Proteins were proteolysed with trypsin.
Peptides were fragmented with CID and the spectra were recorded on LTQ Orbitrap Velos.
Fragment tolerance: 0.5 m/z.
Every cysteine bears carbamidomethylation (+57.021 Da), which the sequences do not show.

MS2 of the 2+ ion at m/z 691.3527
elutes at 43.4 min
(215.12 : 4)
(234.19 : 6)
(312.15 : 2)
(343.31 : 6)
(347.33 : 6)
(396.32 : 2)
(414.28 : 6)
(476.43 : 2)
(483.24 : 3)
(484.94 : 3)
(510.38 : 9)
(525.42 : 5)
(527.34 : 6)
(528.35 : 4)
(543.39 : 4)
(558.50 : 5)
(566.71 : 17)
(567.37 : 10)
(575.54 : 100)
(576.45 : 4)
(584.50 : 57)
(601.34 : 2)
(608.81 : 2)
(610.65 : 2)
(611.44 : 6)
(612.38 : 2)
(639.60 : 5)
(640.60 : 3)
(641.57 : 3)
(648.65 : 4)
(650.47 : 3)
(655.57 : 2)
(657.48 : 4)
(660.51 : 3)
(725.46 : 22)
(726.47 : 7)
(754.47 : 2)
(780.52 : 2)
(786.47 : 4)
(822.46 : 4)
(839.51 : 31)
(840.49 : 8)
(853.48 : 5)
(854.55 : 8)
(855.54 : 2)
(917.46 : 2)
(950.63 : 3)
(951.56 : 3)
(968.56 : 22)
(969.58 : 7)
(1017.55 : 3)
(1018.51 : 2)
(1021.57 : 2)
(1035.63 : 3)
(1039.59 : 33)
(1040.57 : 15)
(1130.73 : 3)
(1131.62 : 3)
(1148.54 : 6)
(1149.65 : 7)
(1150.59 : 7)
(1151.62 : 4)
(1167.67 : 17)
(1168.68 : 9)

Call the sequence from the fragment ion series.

Taking the precursor at m/z 691.3527 with its charge of 2+, we get a neutral mass of 1380.691 Da.

Take water plus a proton (19.018) as the start and read the y series from the C-terminus:
y2 234.19: +215.17 = perhaps K/Q + S, or N + T (order unknown)
y3 347.33: +113.14 = L/I
y4 510.38: +163.05 = Y
y5 611.44: +101.06 = T
y ion 725.46: +114.02 = perhaps N, or G + G
y ion 839.51: +114.05 = N
y ion 968.56: +129.05 = E
y ion 1039.59: +71.03 = A
y ion 1167.67: +128.08 = K/Q
From the last y ion to the whole peptide (MH+): 214.03 = perhaps D + V, or L/I + T (order unknown)

Take a proton (1.007) as the start and read the b series from the N-terminus:
b2 215.12: +214.11 = perhaps D + V, or L/I + T (order unknown)
b3 343.31: +128.19 = K/Q
b4 414.28: +70.97 = A
b5 543.39: +129.11 = E
b6 657.48: +114.09 = N
b ion 1035.63: +378.15 = a gap of unknown composition
b ion 1148.54: +112.91 = L/I
From the final b ion to the whole peptide (MH+ minus water): 215.15 = perhaps K/Q + S, or N + T (order unknown)

Result: <gap 214.11>(K/Q)AEN<gap 114.02>TYL<gap 215.17>, incomplete where a mass is shown. Leu and Ile weigh the same, so both are written L.

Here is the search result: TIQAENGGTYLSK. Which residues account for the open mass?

Gap 214.11 -> TI (214.132)
Gap 114.02 -> GG (114.043)
Gap 215.17 -> SK (215.127)
Total: 1380.689 Da calculated, 1380.691 Da from the precursor.

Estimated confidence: firm, 99%
Peak assignments:
ion	m/z
y11-H2O++	575.54
y11++	584.50
y10	1039.59
y8	839.51
y9	968.56
y7	725.46
y11	1167.67
y10 13C	1040.57
y4	510.38
y11 13C	1168.68
b9-H2O	854.55
y8 13C	840.49
y9 13C	969.58
y11-NH3	1150.59
y7 13C	726.47
y11-H2O	1149.65
y3	347.33
y2	234.19
b4	414.28
b3	343.31
y5	611.44
b11	1148.54
b5-H2O	525.42
y11-NH3 13C	1151.62
b6	657.48
b2	215.12
b5	543.39
y8-NH3	822.46
y9-H2O	950.63
y9++	484.94
b10-H2O	1017.55
b10	1035.63
y6-H2O	650.47
y5 13C	612.38
y10-H2O	1021.57
b8-NH3	754.47
b4-H2O	396.32